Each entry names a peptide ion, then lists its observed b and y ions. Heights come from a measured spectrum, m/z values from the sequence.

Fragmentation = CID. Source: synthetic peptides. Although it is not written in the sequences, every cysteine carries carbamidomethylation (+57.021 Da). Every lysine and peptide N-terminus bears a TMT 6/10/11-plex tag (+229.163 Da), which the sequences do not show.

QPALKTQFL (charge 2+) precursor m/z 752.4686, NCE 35
```text
mz=1146.708 int=1.00 = y8
mz=613.387 int=0.52 = b7++
mz=358.229 int=0.51 = b1
mz=686.921 int=0.51 = b8++
mz=498.834 int=0.11 = b5++
mz=549.358 int=0.11 = b6++
mz=639.403 int=0.11 = b4
mz=865.534 int=0.11 = y5
mz=573.858 int=0.10 = y8++
mz=978.619 int=0.06 = y6
mz=526.319 int=0.05 = b3
mz=996.661 int=0.03 = b5
mz=508.277 int=0.02 = y4
mz=1049.656 int=0.02 = y7
mz=455.282 int=0.01 = b2
mz=1097.708 int=0.01 = b6
```

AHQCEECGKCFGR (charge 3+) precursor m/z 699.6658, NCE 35
```text
mz=621.800 int=1.00 = y8++
mz=953.519 int=1.00 = y6
mz=961.939 int=0.94 = b12++
mz=855.398 int=0.81 = b5
mz=898.895 int=0.81 = y12++
mz=557.278 int=0.56 = y7++
mz=566.325 int=0.50 = b3
mz=686.321 int=0.44 = y9++
mz=830.366 int=0.44 = y11++
mz=984.441 int=0.38 = b6
mz=438.266 int=0.31 = b2
mz=492.724 int=0.31 = b6++
mz=726.355 int=0.31 = b4
mz=766.336 int=0.31 = y10++
mz=428.203 int=0.25 = b5++
mz=1242.592 int=0.25 = y8
mz=301.207 int=0.19 = b1
mz=477.263 int=0.19 = y6++
mz=539.240 int=0.19 = y4
mz=572.739 int=0.19 = b7++
mz=601.250 int=0.19 = b8++
mz=270.123 int=0.12 = y4++
mz=448.752 int=0.12 = y5++
mz=779.879 int=0.12 = b9++
mz=859.894 int=0.12 = b10++
mz=1113.549 int=0.12 = y7
mz=283.666 int=0.06 = b3++
mz=363.681 int=0.06 = b4++
mz=1144.471 int=0.06 = b7
```

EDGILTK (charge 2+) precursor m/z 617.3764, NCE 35
```text
mz=474.240 int=1.00 = b2
mz=760.513 int=0.82 = y5
mz=376.276 int=0.38 = y1
mz=590.407 int=0.30 = y3
mz=644.345 int=0.27 = b4
mz=477.323 int=0.23 = y2
mz=757.429 int=0.20 = b5
mz=875.540 int=0.19 = y6
mz=531.261 int=0.15 = b3
mz=359.213 int=0.14 = b1
mz=858.477 int=0.11 = b6
mz=703.492 int=0.06 = y4
```

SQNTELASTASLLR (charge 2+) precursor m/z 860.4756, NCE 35
```text
mz=931.557 int=1.00 = y9
mz=973.515 int=0.91 = b7
mz=902.478 int=0.83 = b6
mz=1060.547 int=0.83 = b8
mz=818.473 int=0.71 = y8
mz=1161.595 int=0.64 = b9
mz=1545.832 int=0.50 = b13
mz=1275.690 int=0.49 = y12
mz=488.319 int=0.43 = y4
mz=1403.749 int=0.34 = y13
mz=1319.664 int=0.23 = b11
mz=1232.632 int=0.21 = b10
mz=317.202 int=0.19 = b1
mz=1432.748 int=0.13 = b12
mz=401.287 int=0.06 = y3
mz=288.203 int=0.04 = y2
mz=559.304 int=0.03 = b3
mz=445.261 int=0.02 = b2
mz=660.351 int=0.02 = b4
mz=638.349 int=0.01 = y12++
```

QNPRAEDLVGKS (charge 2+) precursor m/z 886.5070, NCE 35
```text
mz=1040.532 int=1.00 = b7
mz=732.482 int=0.88 = y5
mz=833.986 int=0.63 = b11++
mz=520.329 int=0.19 = y3
mz=847.509 int=0.19 = y6
mz=925.505 int=0.14 = b6
mz=650.875 int=0.13 = y10++
mz=472.272 int=0.10 = b2
mz=1252.685 int=0.10 = b9
mz=1047.588 int=0.09 = y8
mz=725.426 int=0.07 = b4
mz=1300.742 int=0.07 = y10
mz=619.398 int=0.06 = y4
mz=358.229 int=0.05 = b1
mz=1153.616 int=0.05 = b8
mz=1309.706 int=0.04 = b10
mz=463.308 int=0.03 = y2
mz=707.896 int=0.03 = y11++
mz=796.463 int=0.03 = b5
mz=976.551 int=0.03 = y7
mz=569.324 int=0.02 = b3
mz=577.312 int=0.02 = b8++
mz=1414.785 int=0.02 = y11
```

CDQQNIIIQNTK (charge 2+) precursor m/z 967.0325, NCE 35
```text
mz=945.593 int=1.00 = y6
mz=832.509 int=0.98 = y5
mz=1101.556 int=0.94 = b7
mz=505.228 int=0.87 = b2
mz=719.425 int=0.87 = y4
mz=875.388 int=0.76 = b5
mz=988.472 int=0.76 = b6
mz=1214.640 int=0.58 = b8
mz=1428.837 int=0.43 = y10
mz=591.366 int=0.38 = y3
mz=633.286 int=0.34 = b3
mz=761.345 int=0.32 = b4
mz=376.276 int=0.27 = y1
mz=1172.720 int=0.25 = y8
mz=1342.699 int=0.25 = b9
mz=477.323 int=0.24 = y2
mz=1058.677 int=0.24 = y7
mz=1300.779 int=0.22 = y9
mz=390.201 int=0.12 = b1
mz=1456.742 int=0.11 = b10
mz=1557.789 int=0.10 = b11
mz=1543.864 int=0.09 = y11
mz=650.893 int=0.03 = y9++
mz=473.300 int=0.02 = y6++
mz=586.864 int=0.01 = y8++
mz=772.436 int=0.01 = y11++
```

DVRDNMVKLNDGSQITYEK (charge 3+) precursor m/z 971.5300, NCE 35
```text
mz=879.982 int=1.00 = b11++
mz=1154.625 int=0.60 = y8
mz=1099.598 int=0.21 = y15++
mz=769.429 int=0.17 = y4
mz=376.276 int=0.10 = y1
mz=708.905 int=0.10 = b8++
mz=715.394 int=0.10 = b4
mz=1269.652 int=0.10 = y9
mz=1284.696 int=0.10 = y18++
mz=822.469 int=0.08 = b10++
mz=882.513 int=0.08 = y5
mz=927.522 int=0.08 = y12++
mz=952.009 int=0.08 = b13++
mz=1157.112 int=0.08 = y16++
mz=668.382 int=0.06 = y3
mz=1269.157 int=0.06 = b18++
mz=345.197 int=0.04 = b1
mz=505.318 int=0.04 = y2
mz=765.447 int=0.04 = b9++
mz=908.493 int=0.04 = b12++
mz=1010.572 int=0.04 = y6
mz=1016.038 int=0.04 = b14++
mz=1072.580 int=0.04 = b15++
mz=1097.604 int=0.04 = y7
mz=829.437 int=0.02 = b5
mz=1042.577 int=0.02 = y14++
mz=1059.545 int=0.02 = b7
mz=1123.104 int=0.02 = b16++
mz=1204.636 int=0.02 = b17++
mz=1383.695 int=0.02 = y10
mz=1496.779 int=0.02 = y11
```

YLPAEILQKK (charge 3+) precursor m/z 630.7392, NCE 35
```text
mz=692.950 int=1.00 = y8++
mz=608.905 int=0.42 = y6++
mz=506.318 int=0.34 = b2
mz=749.492 int=0.34 = y9++
mz=544.384 int=0.25 = y5++
mz=393.234 int=0.24 = b1
mz=376.276 int=0.20 = y1
mz=803.450 int=0.19 = b5
mz=487.842 int=0.14 = y4++
mz=757.971 int=0.14 = b9++
mz=431.300 int=0.08 = y3++
mz=916.534 int=0.08 = b6
mz=733.534 int=0.07 = y2
mz=861.592 int=0.07 = y3
mz=603.370 int=0.06 = b3
mz=974.676 int=0.05 = y4
mz=367.270 int=0.04 = y2++
mz=1029.618 int=0.04 = b7
mz=674.407 int=0.03 = b4
mz=644.424 int=0.02 = y7++
mz=1157.677 int=0.02 = b8
mz=1384.893 int=0.02 = y8
mz=188.642 int=0.01 = y1++
```

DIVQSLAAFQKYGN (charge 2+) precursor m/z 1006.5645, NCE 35
```text
mz=830.495 int=1.00 = b11++
mz=912.027 int=0.91 = b12++
mz=956.561 int=0.71 = b7
mz=940.538 int=0.60 = b13++
mz=1127.605 int=0.49 = y8
mz=1027.599 int=0.40 = b8
mz=685.408 int=0.39 = b4
mz=885.524 int=0.38 = b6
mz=557.350 int=0.37 = b3
mz=985.530 int=0.34 = y6
mz=1056.568 int=0.34 = y7
mz=458.281 int=0.30 = b2
mz=772.440 int=0.30 = b5
mz=1327.721 int=0.28 = y10
mz=345.197 int=0.25 = b1
mz=1174.667 int=0.20 = b9
mz=710.403 int=0.18 = y4
mz=838.462 int=0.18 = y5
mz=1240.689 int=0.17 = y9
mz=1455.779 int=0.17 = y11
mz=1302.725 int=0.13 = b10
mz=1667.932 int=0.10 = y13
mz=1554.848 int=0.08 = y12
mz=528.787 int=0.03 = y7++
```

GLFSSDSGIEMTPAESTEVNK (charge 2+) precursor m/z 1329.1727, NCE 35
```text
mz=1203.642 int=1.00 = y9
mz=836.435 int=0.68 = b6
mz=1454.703 int=0.48 = b12
mz=1093.573 int=0.46 = b9
mz=1222.615 int=0.46 = b10
mz=1821.910 int=0.43 = y15
mz=1353.656 int=0.42 = b11
mz=906.509 int=0.41 = y6
mz=1304.690 int=0.30 = y10
mz=980.489 int=0.23 = b8
mz=1435.730 int=0.23 = y11
mz=1564.773 int=0.21 = y12
mz=589.387 int=0.17 = y3
mz=547.344 int=0.14 = b3
mz=923.467 int=0.14 = b7
mz=1035.552 int=0.14 = y7
mz=1751.836 int=0.12 = b15
mz=490.319 int=0.11 = y2
mz=819.477 int=0.11 = y5
mz=1734.878 int=0.11 = y14
mz=721.408 int=0.08 = b5
mz=1622.793 int=0.08 = b14
mz=400.276 int=0.06 = b2
mz=634.376 int=0.06 = b4
mz=1936.937 int=0.05 = y16
mz=1106.589 int=0.04 = y8
mz=376.276 int=0.03 = y1
mz=1056.004 int=0.03 = y18++
mz=718.430 int=0.02 = y4
mz=1677.857 int=0.02 = y13
mz=1838.868 int=0.02 = b16
mz=867.943 int=0.01 = y14++
mz=1551.756 int=0.01 = b13
```

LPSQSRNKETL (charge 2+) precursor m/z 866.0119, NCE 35
```text
mz=1388.770 int=1.00 = y10
mz=694.888 int=0.88 = y10++
mz=749.941 int=0.83 = b9++
mz=343.254 int=0.44 = b1
mz=833.493 int=0.24 = y5
mz=800.465 int=0.23 = b10++
mz=685.419 int=0.19 = b8++
mz=719.450 int=0.08 = y4
mz=898.531 int=0.07 = b6
mz=1076.626 int=0.06 = y7
mz=655.398 int=0.04 = b4
mz=742.430 int=0.04 = b5
mz=1012.574 int=0.04 = b7
mz=1204.685 int=0.02 = y8
mz=1291.717 int=0.02 = y9
mz=449.769 int=0.01 = b6++
mz=506.790 int=0.01 = b7++
mz=527.339 int=0.01 = b3
mz=989.594 int=0.01 = y6
```

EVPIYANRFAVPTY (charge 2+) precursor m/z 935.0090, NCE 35
```text
mz=745.422 int=1.00 = b11++
mz=1411.737 int=0.99 = y12
mz=458.281 int=0.44 = b2
mz=1489.836 int=0.42 = b11
mz=695.888 int=0.38 = b10++
mz=359.213 int=0.36 = b1
mz=844.472 int=0.22 = b13++
mz=853.457 int=0.19 = y7
mz=380.182 int=0.15 = y3
mz=1510.805 int=0.14 = y13
mz=668.418 int=0.13 = b4
mz=1038.537 int=0.13 = y9
mz=831.481 int=0.12 = b5
mz=1201.600 int=0.12 = y10
mz=793.948 int=0.09 = b12++
mz=586.835 int=0.08 = b8++
mz=902.518 int=0.08 = b6
mz=660.369 int=0.06 = b9++
mz=967.500 int=0.05 = y8
mz=1390.768 int=0.05 = b10
mz=697.356 int=0.04 = y6
mz=555.334 int=0.03 = b3
mz=1016.561 int=0.03 = b7
mz=1172.662 int=0.03 = b8
mz=1314.684 int=0.03 = y11
mz=1319.731 int=0.02 = b9
mz=283.129 int=0.01 = y2
mz=479.250 int=0.01 = y4
```

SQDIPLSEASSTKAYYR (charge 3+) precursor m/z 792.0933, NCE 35
```text
mz=560.288 int=1.00 = b3
mz=907.996 int=0.56 = y14++
mz=673.372 int=0.49 = b4
mz=638.348 int=0.42 = y9++
mz=1100.581 int=0.34 = b16++
mz=770.425 int=0.33 = b5
mz=851.454 int=0.29 = y13++
mz=1099.583 int=0.16 = b8
mz=937.517 int=0.14 = b14++
mz=1019.049 int=0.12 = b15++
mz=901.999 int=0.11 = b13++
mz=883.509 int=0.08 = b6
mz=1029.539 int=0.08 = y16++
mz=1030.588 int=0.08 = y6
mz=559.314 int=0.07 = y7++
mz=1204.652 int=0.07 = y8
mz=746.386 int=0.06 = y11++
mz=1701.901 int=0.06 = y13
mz=445.261 int=0.05 = b2
mz=572.283 int=0.05 = y4
mz=602.830 int=0.05 = y8++
mz=965.510 int=0.05 = y15++
mz=1117.620 int=0.05 = y7
mz=501.246 int=0.04 = y3
mz=702.870 int=0.04 = y10++
mz=929.541 int=0.04 = y5
mz=1275.689 int=0.04 = y9
mz=317.202 int=0.03 = b1
mz=802.928 int=0.03 = y12++
mz=970.541 int=0.03 = b7
mz=1491.764 int=0.03 = y11
mz=338.182 int=0.02 = y2
mz=515.798 int=0.02 = y6++
mz=1170.620 int=0.02 = b9
mz=1404.732 int=0.02 = y10
mz=465.274 int=0.01 = y5++
mz=1257.652 int=0.01 = b10
mz=1604.848 int=0.01 = y12
```